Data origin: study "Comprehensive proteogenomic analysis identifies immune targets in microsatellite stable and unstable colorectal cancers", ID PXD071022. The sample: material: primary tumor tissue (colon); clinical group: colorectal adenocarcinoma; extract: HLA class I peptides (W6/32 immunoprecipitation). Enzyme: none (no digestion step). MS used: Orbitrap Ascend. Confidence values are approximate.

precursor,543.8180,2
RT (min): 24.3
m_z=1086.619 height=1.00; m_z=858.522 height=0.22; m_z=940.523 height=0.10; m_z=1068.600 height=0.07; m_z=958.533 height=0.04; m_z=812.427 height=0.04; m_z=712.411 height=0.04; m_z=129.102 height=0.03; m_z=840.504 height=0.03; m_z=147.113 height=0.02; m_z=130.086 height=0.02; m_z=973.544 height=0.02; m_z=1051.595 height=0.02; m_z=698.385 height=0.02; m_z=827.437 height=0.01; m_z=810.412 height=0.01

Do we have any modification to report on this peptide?
Negative.

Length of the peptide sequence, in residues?
9 residues.

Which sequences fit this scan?
IDERAINKK, 0.99

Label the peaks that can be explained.
- y1-H2O, 129.102
- y1-NH3, 130.086
- y1, 147.113
- b6, 698.385
- b7, 812.427
- y7-H2O, 840.504
- y7, 858.522
- b8, 940.523
- y8, 973.544

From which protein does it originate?
Plastin-1 (PLS1, Q14651), residues 177 to 185 (shared; other genes: 1).

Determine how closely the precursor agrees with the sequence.
The m/z calculates to 543.8169, so the error is +2.0 ppm.

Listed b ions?
b6, b7 and b8.